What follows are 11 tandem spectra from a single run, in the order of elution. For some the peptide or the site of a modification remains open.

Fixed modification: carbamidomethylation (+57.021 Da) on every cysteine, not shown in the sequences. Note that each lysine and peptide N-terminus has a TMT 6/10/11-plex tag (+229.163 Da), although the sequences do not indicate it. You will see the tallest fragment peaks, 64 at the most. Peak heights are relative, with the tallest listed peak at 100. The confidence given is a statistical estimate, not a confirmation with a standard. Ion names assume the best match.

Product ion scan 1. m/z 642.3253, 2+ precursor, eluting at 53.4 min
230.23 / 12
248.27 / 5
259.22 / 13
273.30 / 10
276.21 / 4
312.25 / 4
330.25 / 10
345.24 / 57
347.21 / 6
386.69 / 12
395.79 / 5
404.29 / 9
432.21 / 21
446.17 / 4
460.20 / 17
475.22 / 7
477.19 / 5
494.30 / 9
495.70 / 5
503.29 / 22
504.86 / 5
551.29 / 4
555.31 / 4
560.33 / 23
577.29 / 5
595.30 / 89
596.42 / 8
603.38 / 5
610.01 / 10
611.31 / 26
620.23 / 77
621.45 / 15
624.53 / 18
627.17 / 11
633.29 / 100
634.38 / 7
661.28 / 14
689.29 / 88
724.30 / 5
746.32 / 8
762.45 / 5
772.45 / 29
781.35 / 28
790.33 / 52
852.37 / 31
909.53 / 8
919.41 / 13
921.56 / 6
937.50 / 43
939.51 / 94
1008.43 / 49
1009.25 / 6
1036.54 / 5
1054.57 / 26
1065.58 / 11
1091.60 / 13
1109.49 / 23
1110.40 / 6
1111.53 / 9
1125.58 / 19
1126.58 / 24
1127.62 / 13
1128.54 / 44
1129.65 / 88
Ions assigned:
* 276.21 = y2
* 347.21 = y3
* 494.30 = y4
* 595.30 = y5
* 724.30 = y6
* 781.35 = y7
* 852.37 = y8
* 939.51 = y9
* 345.24 = b1
* 432.21 = b2
* 503.29 = b3
* 560.33 = b4
* 689.29 = b5
* 790.33 = b6
* 937.50 = b7
* 1008.43 = b8
* 1109.49 = b9
* 259.22 = y2-NH3
* 330.25 = y3-NH3
* 477.19 = y4-NH3
* 577.29 = y5-H2O
* 921.56 = y9-H2O
* 919.41 = b7-H2O
* 1091.60 = b9-H2O
* 404.29 = a2
* 475.22 = a3
* 661.28 = a5
* 762.45 = a6
* 633.29 = parent-H2O(2+)
* 596.42 = y5 iso1
* 1009.25 = b8 iso1
* 1110.40 = b9 iso1
Candidate: DSAGQ[+0.9840]TFATR (0.99)
Intensity explained: 61%
From protein: 40S ribosomal protein S4 (PAPYR_1724, A0ABQ8UVP0)
Order taken from the database: none

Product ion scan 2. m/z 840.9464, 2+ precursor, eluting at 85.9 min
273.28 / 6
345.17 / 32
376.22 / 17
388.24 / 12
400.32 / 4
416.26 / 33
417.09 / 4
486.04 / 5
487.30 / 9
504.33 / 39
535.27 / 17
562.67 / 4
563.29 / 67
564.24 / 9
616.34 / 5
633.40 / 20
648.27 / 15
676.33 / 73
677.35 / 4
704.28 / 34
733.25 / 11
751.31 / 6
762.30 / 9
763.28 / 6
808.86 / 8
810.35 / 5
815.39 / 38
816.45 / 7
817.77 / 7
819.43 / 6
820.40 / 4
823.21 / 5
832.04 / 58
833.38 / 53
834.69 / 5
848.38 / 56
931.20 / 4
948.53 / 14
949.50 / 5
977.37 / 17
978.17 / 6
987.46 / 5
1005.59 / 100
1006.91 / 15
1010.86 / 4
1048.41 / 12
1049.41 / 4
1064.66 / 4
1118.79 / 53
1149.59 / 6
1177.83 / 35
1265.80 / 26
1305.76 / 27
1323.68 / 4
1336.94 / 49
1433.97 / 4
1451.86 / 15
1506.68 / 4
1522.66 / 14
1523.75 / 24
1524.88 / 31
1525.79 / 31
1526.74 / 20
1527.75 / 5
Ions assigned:
* 376.22 = y1
* 504.33 = y2
* 633.40 = y3
* 704.28 = y4
* 833.38 = y5
* 948.53 = y6
* 1005.59 = y7
* 1118.79 = y8
* 1265.80 = y9
* 1336.94 = y10
* 345.17 = b1
* 416.26 = b2
* 563.29 = b3
* 676.33 = b4
* 733.25 = b5
* 848.38 = b6
* 977.37 = b7
* 1048.41 = b8
* 1305.76 = b10
* 487.30 = y2-NH3
* 616.34 = y3-NH3
* 987.46 = y7-H2O
* 388.24 = a2
* 535.27 = a3
* 648.27 = a4
* 1149.59 = a9
* 832.04 = parent-H2O(2+)
* 417.09 = b2 iso1
* 564.24 = b3 iso1
* 677.35 = b4 iso1
* 978.17 = b7 iso1
* 1049.41 = b8 iso1
Candidate: DAFIGDEAQ[+0.9840]QK (0.99)
Intensity explained: 72%
From protein: Actin 2 (PAPYR_5869, A0ABQ8UGT6)
Order taken from the database: none

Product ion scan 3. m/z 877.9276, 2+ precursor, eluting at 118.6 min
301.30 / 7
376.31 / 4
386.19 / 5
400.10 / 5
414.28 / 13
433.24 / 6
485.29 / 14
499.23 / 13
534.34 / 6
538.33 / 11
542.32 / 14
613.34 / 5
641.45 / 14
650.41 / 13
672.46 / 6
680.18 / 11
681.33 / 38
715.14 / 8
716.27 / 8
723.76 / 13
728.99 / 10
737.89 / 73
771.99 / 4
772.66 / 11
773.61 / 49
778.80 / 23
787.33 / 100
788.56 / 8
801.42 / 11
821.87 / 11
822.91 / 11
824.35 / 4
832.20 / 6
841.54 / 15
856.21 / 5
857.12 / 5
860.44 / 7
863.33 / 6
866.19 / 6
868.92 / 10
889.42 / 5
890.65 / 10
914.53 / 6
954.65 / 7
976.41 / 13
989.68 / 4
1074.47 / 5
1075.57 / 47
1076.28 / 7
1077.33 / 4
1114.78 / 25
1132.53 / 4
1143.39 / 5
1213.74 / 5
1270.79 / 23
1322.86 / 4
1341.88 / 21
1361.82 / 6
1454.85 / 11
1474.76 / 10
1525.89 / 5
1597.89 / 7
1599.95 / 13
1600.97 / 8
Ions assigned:
* 680.18 = y6
* 716.27 = b5
* 863.33 = b6
* 976.41 = b7
* 1075.57 = b8
* 1132.53 = b9
* 1361.82 = b11
* 1474.76 = b12
* 376.31 = y3-H2O
* 868.92 = parent-H2O(2+)
Candidate: EADGNM[+15.9949]LVGNDIVY (0.90)
Intensity explained: 14%
From protein: Glyceraldehyde-3-phosphate dehydrogenase (GAPDH3, A0SNX1)
Peptide ends: one end was not made by the enzyme
Order taken from the database: E1-N5, N10-D11, V13-Y14

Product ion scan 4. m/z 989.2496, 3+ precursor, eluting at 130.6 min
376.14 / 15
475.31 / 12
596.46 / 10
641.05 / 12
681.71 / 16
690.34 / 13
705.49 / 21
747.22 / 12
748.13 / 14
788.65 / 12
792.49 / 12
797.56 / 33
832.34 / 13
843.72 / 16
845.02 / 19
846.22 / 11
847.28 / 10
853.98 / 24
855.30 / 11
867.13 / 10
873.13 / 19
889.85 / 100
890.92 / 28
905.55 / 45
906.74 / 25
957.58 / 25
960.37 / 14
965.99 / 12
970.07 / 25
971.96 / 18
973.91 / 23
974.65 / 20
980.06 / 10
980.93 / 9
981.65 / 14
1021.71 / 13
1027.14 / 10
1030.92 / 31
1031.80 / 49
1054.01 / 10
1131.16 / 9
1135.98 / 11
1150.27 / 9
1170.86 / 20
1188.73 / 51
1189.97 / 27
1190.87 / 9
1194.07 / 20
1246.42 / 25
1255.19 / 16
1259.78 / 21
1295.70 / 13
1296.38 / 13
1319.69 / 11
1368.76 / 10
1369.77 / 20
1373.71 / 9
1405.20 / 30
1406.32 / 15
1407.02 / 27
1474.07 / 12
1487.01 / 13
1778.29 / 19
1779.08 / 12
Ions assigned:
* 475.31 = y2
* 705.49 = y4
* 792.49 = y5
* 905.55 = y6
* 1188.73 = y9
* 1259.78 = y10
* 843.72 = y14(2+)
* 1255.19 = y22(2+)
* 1319.69 = y23(2+)
* 641.05 = b10(2+)
* 747.22 = b12(2+)
* 797.56 = b13(2+)
* 853.98 = b14(2+)
* 889.85 = b15(2+)
* 973.91 = b17(2+)
* 1030.92 = b18(2+)
* 1131.16 = b20(2+)
* 1246.42 = b22(2+)
* 1295.70 = b23(2+)
* 981.65 = b7-NH3
* 788.65 = b13-H2O(2+)
* 906.74 = y6 iso1
Candidate: VETGILRPGQVITIAPAN[+0.9840]LSTEVK (0.98)
Intensity explained: 44%
Order taken from the database: T3-Q10, V11-I12, P16-A17, T21-E22

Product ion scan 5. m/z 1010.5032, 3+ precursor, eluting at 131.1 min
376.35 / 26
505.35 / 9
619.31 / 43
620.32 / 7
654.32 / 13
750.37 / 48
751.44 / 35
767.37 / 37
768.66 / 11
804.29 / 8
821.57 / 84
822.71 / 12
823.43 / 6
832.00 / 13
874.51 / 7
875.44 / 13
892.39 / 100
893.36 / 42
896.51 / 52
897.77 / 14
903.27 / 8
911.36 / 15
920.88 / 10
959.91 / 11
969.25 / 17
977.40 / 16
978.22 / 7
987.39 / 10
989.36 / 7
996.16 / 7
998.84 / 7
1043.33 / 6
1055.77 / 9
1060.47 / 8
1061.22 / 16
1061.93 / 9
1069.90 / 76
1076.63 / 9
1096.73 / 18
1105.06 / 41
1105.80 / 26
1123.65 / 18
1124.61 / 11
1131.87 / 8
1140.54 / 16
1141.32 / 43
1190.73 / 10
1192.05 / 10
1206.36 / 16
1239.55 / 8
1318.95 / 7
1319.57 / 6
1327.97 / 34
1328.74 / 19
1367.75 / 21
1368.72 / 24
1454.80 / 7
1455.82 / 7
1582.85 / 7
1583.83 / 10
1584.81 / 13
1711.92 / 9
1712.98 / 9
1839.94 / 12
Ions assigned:
* 376.35 = y1
* 505.35 = y2
* 619.31 = y3
* 750.37 = y4
* 821.57 = y5
* 892.39 = y6
* 1076.63 = y8
* 1190.73 = y9
* 654.32 = b4
* 767.37 = b5
* 896.51 = b6
* 1239.55 = b9
* 1368.72 = b10
* 1455.82 = b11
* 1583.83 = b12
* 1711.92 = b13
* 1839.94 = b14
* 920.88 = b14(2+)
* 977.40 = b15(2+)
* 1069.90 = b17(2+)
* 1105.06 = b18(2+)
* 1140.54 = b19(2+)
* 1206.36 = b20(2+)
* 1327.97 = b22(2+)
* 804.29 = y5-NH3
* 874.51 = y6-H2O
* 875.44 = y6-NH3
* 911.36 = b14-H2O(2+)
* 1060.47 = b17-H2O(2+)
* 620.32 = y3 iso1
* 822.71 = y5 iso1
* 893.36 = y6 iso1
* 1712.98 = b13 iso1
Candidate: GYGFIELN[+0.9840]DESQQQNAIAAMNEK (0.35) or GYGFIELNDESQQ[+0.9840]QNAIAAMNEK (0.20) or GYGFIELNDESQ[+0.9840]QQNAIAAMNEK (0.20) or GYGFIELNDESQQQ[+0.9840]NAIAAMNEK (0.15)
Localization is not certain.
From protein: Glycine-rich RNA binding protein (PAPYR_9071, A0ABQ8U990)

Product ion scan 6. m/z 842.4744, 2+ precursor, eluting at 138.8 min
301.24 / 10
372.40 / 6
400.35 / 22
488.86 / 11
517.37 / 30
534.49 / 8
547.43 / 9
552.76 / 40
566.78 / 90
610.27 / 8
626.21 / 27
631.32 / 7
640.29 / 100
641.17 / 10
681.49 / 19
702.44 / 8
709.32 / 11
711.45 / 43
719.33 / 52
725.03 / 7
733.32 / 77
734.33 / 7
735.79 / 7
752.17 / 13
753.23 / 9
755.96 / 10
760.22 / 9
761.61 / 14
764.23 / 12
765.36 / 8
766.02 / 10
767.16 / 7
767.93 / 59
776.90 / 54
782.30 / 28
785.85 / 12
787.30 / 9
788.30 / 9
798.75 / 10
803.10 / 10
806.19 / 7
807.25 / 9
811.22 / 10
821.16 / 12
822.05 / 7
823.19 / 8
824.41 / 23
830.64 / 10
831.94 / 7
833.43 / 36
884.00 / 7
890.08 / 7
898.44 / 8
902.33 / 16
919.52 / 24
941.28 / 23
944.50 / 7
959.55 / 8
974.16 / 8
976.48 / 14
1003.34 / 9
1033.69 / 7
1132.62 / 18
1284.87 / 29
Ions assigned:
* 902.33 = y8
* 1003.34 = y9
* 1284.87 = y12
* 301.24 = b1
* 400.35 = b2
* 610.27 = b4
* 681.49 = b5
* 782.30 = b6
* 919.52 = b7
* 976.48 = b8
* 488.86 = b8(2+)
* 1033.69 = b9
* 517.37 = b9(2+)
* 1132.62 = b10
* 566.78 = b10(2+)
* 640.29 = b11(2+)
* 733.32 = b12(2+)
* 776.90 = b13(2+)
* 959.55 = b8-NH3
* 372.40 = a2
* 833.43 = parent-H2O(2+)
Candidate: AVPLATHGGVFWSL (0.99)
Intensity explained: 51%
From protein: 4-alpha-glucanotransferase (PAPYR_1866, A0ABQ8UTR8)
Peptide ends: one end was not made by the enzyme
Order taken from the database: P3-L4

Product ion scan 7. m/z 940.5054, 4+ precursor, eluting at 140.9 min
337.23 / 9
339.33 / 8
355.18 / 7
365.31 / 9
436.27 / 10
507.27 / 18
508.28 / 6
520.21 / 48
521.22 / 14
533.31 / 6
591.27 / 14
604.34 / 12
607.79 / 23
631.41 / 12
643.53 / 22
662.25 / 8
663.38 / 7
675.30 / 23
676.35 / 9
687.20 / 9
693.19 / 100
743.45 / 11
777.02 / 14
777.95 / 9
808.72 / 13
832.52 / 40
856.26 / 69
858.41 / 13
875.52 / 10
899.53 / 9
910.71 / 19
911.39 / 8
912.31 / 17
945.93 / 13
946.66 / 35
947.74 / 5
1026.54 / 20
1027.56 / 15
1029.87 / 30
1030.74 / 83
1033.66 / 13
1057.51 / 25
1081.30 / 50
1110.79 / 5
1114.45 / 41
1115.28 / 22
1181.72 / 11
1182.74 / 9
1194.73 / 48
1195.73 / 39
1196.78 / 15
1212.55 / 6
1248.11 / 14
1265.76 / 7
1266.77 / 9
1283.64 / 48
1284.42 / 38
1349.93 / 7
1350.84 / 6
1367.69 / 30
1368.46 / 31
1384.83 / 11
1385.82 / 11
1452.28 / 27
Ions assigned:
* 520.21 = y4
* 591.27 = y5
* 662.25 = y6
* 858.41 = y8
* 1026.54 = y10
* 1194.73 = y12
* 1265.76 = y13
* 607.79 = b9(2+)
* 643.53 = b10(2+)
* 1384.83 = b11
* 693.19 = b11(2+)
* 777.02 = b13(2+)
* 910.71 = b16(2+)
* 945.93 = b17(2+)
* 1029.87 = b19(2+)
* 1114.45 = b21(2+)
* 1212.55 = b23(2+)
* 1248.11 = b24(2+)
* 1283.64 = b25(2+)
* 743.45 = y7-H2O
* 911.39 = y9-H2O
* 507.27 = a3
* 1367.69 = b11-NH3 or b27(2+)
* 521.22 = y4 iso1
* 1027.56 = y10 iso1
* 1195.73 = y12 iso1
* 1385.82 = b11 iso1
Candidate: FASHPNPAYAVPAPVAAPAPAPVAAPAPAPVAAPQQ[+0.9840]F (0.45) or FASHPNPAYAVPAPVAAPAPAPVAAPAPAPVAAPQ[+0.9840]QF (0.40) or anything else (0.15)
Localization is not certain.
From protein: 40S ribosomal protein S3 (PAPYR_4798, A0ABQ8ULE9)

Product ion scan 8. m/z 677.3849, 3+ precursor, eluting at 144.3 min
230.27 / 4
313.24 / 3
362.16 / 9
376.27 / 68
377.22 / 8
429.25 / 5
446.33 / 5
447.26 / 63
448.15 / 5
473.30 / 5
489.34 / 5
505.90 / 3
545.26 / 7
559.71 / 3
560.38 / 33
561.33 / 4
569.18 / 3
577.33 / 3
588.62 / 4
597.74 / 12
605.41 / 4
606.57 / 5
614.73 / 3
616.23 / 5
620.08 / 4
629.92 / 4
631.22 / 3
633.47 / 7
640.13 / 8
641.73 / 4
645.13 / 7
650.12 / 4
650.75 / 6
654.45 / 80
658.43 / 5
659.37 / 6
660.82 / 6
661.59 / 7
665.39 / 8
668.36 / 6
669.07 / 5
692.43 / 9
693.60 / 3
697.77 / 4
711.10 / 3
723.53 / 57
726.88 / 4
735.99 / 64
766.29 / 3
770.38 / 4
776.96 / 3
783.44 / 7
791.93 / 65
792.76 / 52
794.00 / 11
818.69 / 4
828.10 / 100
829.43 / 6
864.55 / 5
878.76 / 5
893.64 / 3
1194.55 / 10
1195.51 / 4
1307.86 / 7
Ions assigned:
* 376.27 = y1
* 447.26 = y2
* 560.38 = y3
* 723.53 = y4
* 362.16 = y4(2+)
* 893.64 = y6
* 545.26 = b3
* 692.43 = b4
* 1194.55 = b10
* 597.74 = b10(2+)
* 654.45 = b11(2+)
* 735.99 = b12(2+)
* 828.10 = b14(2+)
* 429.25 = y2-H2O
* 726.88 = b12-H2O(2+)
* 783.44 = b13-H2O(2+)
* 446.33 = a2
* 377.22 = y1 iso1
* 448.15 = y2 iso1
* 561.33 = y3 iso1
* 693.60 = b4 iso1
* 1195.51 = b10 iso1
Candidate: MLAFVSGSN[+0.9840]GIYLAK (0.90)
Intensity explained: 64%
From protein: WD-40 repeat protein (PAPYR_7682, A0ABQ8UCF2)
Order taken from the database: M1-A3, V5-N9

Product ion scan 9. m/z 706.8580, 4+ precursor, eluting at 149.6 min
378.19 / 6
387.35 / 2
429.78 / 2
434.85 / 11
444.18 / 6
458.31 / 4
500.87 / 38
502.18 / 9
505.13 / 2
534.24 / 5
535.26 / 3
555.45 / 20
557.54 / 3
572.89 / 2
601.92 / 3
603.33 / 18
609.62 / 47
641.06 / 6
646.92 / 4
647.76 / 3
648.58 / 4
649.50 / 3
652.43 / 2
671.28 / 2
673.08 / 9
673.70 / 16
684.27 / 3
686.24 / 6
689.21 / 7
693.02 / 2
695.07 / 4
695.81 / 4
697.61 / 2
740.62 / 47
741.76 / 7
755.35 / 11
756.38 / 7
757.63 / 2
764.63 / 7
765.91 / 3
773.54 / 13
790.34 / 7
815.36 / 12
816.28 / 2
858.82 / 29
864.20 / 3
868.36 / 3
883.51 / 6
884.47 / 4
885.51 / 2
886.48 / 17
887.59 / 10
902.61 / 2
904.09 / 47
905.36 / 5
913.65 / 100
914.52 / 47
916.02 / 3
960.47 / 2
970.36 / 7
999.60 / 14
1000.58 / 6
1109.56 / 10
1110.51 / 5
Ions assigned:
* 534.24 = y4
* 883.51 = y7
* 1109.56 = y9
* 555.45 = y9(2+)
* 673.70 = y11(2+)
* 815.36 = y13(2+)
* 913.65 = y15(2+)
* 609.62 = y15(3+)
* 458.31 = b2
* 773.54 = b5
* 886.48 = b6
* 999.60 = b7
* 740.62 = b11(2+)
* 858.82 = b13(2+)
* 755.35 = b5-H2O
* 756.38 = b5-H2O iso1
* 884.47 = y7 iso1
* 887.59 = b6 iso1
* 1000.58 = b7 iso1
* 1110.51 = y9 iso1
Candidate: EVVESLIPVFDVHPEYADVMER and a sodium ion in place of a proton (+21.982 Da), position not fixed by the fragments (0.90)

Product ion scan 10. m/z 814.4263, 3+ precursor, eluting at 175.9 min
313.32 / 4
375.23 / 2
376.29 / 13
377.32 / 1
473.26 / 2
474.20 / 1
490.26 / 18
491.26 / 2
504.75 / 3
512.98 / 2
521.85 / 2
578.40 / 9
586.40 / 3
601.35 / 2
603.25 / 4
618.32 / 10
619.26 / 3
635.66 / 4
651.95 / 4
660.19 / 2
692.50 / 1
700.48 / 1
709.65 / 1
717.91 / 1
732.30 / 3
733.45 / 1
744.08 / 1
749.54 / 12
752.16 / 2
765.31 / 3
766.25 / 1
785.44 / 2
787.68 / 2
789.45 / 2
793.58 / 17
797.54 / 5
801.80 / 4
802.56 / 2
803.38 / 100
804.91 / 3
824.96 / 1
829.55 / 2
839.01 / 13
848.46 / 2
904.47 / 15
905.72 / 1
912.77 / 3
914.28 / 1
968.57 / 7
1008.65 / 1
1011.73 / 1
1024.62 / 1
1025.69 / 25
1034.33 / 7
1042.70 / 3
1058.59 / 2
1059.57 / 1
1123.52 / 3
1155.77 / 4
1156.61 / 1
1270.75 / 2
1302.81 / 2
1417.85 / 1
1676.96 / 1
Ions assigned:
* 376.29 = y1
* 490.26 = y2
* 618.32 = y3
* 765.31 = y4
* 603.25 = b3
* 1042.70 = b7
* 1155.77 = b8
* 578.40 = b8(2+)
* 651.95 = b9(2+)
* 789.45 = b11(2+)
* 839.01 = b12(2+)
* 912.77 = b13(2+)
* 473.26 = y2-NH3
* 601.35 = y3-NH3
* 1025.69 = b7-NH3
* 377.32 = y1 iso1
* 491.26 = y2 iso1
* 619.26 = y3 iso1
* 766.25 = y4 iso1
* 1156.61 = b8 iso1
Candidate: IMEPITQIFDCVM[+15.9949]QNK (0.98)
Intensity explained: 35%
Peptide ends: one end was not made by the enzyme
Order taken from the database: I1-E3, P4-Q7, D10-C11

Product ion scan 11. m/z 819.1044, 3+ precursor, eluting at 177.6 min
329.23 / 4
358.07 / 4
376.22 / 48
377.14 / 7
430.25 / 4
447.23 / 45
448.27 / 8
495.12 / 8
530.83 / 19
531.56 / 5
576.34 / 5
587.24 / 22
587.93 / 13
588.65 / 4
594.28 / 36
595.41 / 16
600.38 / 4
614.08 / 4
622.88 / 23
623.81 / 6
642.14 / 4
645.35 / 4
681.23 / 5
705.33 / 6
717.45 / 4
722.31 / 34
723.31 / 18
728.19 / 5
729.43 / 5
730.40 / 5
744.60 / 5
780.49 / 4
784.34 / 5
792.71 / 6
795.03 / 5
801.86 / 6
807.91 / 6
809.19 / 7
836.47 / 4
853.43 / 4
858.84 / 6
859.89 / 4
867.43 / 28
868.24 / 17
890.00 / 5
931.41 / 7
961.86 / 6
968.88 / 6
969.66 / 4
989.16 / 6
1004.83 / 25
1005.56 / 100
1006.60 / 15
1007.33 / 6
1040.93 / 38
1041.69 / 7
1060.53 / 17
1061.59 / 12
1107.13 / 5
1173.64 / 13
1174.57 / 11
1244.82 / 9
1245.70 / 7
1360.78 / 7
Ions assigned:
* 376.22 = y1
* 447.23 = y2
* 594.28 = y3
* 722.31 = y4
* 600.38 = b3
* 1060.53 = b7
* 530.83 = b7(2+)
* 1173.64 = b8
* 587.24 = b8(2+)
* 1244.82 = b9
* 622.88 = b9(2+)
* 867.43 = b13(2+)
* 931.41 = b14(2+)
* 1004.83 = b15(2+)
* 1040.93 = b16(2+)
* 430.25 = y2-NH3
* 576.34 = y3-H2O
* 705.33 = y4-NH3
* 377.14 = y1 iso1
* 448.27 = y2 iso1
* 595.41 = y3 iso1
* 723.31 = y4 iso1
* 1061.59 = b7 iso1
* 1174.57 = b8 iso1
* 1245.70 = b9 iso1
Candidate: QLEEMQ[+0.9840]ALADQFVQFAK (0.85) or Q[+0.9840]LEEMQALADQFVQFAK (0.05)
Localization is not certain.
Intensity explained: 59%
From protein: PUB domain-containing protein (PAPYR_6778, A0ABQ8UED5)
Order taken from the database: Q1-E3, E4-A7, D10-V13

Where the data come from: The sample analysed here came from Paratrimastix pyriformis. Experimental condition: material: cells; tmt channels: differential centrifugation subcellular fractions (LOPIT). For digestion, trypsin was used. The fragmentation method was CID, and the measurements were made on Orbitrap Fusion. Fragments were measured at unit resolution, so match them within 0.5 m/z.